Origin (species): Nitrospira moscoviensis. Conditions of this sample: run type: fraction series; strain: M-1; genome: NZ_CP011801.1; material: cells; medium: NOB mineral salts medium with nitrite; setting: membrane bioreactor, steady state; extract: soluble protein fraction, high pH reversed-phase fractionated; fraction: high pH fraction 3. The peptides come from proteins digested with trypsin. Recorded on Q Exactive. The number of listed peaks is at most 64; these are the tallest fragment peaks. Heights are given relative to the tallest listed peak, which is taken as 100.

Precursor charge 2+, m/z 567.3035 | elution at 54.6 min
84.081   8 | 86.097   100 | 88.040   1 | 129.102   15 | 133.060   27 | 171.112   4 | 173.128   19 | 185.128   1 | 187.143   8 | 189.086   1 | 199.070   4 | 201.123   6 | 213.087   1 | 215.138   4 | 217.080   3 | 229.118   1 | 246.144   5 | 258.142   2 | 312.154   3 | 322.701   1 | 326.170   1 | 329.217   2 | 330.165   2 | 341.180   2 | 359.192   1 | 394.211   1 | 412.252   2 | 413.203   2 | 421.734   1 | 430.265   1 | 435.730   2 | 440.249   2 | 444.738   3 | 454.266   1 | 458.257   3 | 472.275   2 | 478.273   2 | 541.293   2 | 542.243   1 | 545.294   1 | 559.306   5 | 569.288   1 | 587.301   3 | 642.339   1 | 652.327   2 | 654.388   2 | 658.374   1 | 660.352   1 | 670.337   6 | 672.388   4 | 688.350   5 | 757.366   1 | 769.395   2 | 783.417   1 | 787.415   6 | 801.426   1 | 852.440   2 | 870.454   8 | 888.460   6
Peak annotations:
y2 +GG	133.060
y3 +L	246.144
b2 +SL	201.123
b3 +K	329.217
b4 +E	458.257
b5 +T	559.306
b6 +L	672.388
b7 +D	787.415
b7^2	394.211
b8 +T	888.460
b8^2	444.738
b4-H2O	440.249
b5-H2O	541.293
b8-H2O	870.454
b8-H2O^2	435.730
a2	173.128
a4	430.265
int LG	171.112
int TL-CO	187.143
int DT-CO	189.086
int DT-H2O	199.070
int TL	215.138
int DT	217.080
int LD	229.118
int KE	258.142
int TLD-H2O	312.154
int TLD	330.165
int KET-H2O	341.180
int KET	359.192
int LKET	472.275
immonium K-NH3	84.081
immonium L/I	86.097
immonium D	88.040
Best candidate: SLKETLDTLGG (prob. 99%)
Mods: none
Elemental formula: C48H84N12O19
Share of listed intensity explained: 81%
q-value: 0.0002
Protein match: Chlorite dismutase (cld2, A0A0K2GDB5)
Location: 230-240
Neutral mass: 1132.592 Da
Order not shown by the fragments: S1-L2